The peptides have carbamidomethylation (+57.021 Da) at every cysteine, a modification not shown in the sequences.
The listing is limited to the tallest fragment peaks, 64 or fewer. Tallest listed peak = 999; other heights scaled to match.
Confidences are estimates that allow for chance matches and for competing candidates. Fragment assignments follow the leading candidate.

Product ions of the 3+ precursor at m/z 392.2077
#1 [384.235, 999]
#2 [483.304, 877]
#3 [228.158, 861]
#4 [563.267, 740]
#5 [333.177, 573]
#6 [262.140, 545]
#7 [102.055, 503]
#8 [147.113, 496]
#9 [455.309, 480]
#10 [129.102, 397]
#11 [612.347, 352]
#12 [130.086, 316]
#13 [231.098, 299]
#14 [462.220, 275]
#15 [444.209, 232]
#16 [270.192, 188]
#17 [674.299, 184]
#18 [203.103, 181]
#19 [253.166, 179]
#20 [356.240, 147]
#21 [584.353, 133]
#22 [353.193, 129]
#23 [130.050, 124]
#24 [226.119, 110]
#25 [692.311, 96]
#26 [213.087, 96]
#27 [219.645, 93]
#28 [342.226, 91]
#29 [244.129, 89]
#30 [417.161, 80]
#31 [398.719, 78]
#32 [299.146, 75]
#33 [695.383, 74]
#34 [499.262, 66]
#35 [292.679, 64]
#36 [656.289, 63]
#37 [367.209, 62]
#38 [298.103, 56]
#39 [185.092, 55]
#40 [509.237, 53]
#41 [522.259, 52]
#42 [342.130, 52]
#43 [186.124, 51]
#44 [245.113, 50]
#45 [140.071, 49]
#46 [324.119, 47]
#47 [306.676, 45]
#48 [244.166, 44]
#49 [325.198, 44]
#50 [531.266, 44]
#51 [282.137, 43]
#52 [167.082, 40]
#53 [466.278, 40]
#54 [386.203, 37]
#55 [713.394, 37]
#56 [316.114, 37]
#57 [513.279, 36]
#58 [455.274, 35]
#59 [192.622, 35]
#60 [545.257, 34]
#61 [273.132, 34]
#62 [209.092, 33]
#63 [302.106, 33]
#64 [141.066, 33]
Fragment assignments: [(147.11, "y1"), (262.14, "y2"), (333.18, "y3"), (462.22, "y4"), (563.27, "y5"), (282.14, "y5²⁺"), (692.31, "y6"), (531.27, "y9²⁺"), (270.19, "b2"), (384.24, "b3"), (192.62, "b3²⁺"), (483.30, "b4"), (612.35, "b5"), (306.68, "b5²⁺"), (713.39, "b6"), (129.10, "y1-H2O"), (130.09, "y1-NH3"), (244.13, "y2-H2O"), (245.11, "y2-NH3"), (444.21, "y4-H2O"), (545.26, "y5-H2O"), (273.13, "y5-H2O²⁺"), (674.30, "y6-H2O"), (522.26, "y9-H2O²⁺"), (253.17, "b2-NH3"), (367.21, "b3-NH3"), (466.28, "b4-NH3"), (695.38, "b6-H2O"), (356.24, "a3"), (455.31, "a4"), (584.35, "a5"), (386.20, "p-H2O³⁺"), (203.10, "internal-ET-CO"), (213.09, "internal-ET-H2O"), (231.10, "internal-ET"), (298.10, "internal-EAD-H2O"), (316.11, "internal-EAD"), (417.16, "internal-TEAD"), (499.26, "internal-RNVE"), (102.06, "E immonium")]
Potential peptides:
- LRNVETEADK (confident)
Modifications: none
Monoisotopic mass: 1173.5990 Da
Mass error: +2.0 ppm
Intensity explained: 80%
Bonds covered: 9 of 9
Observed mass: 1173.601 Da

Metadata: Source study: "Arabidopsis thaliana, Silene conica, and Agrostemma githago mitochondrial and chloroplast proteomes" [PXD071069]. Experimental condition: organism: Arabidopsis thaliana; strain: Col-0; material: purified chloroplasts from rosette leaves; time: about 9 weeks after sowing; medium: potting mix, short day (10 h light); extract: PreOmics iST lysis, S-trap tryptic digest. Proteins were proteolysed with trypsin. Mass spectrometer Q Exactive HF, fragmentation HCD.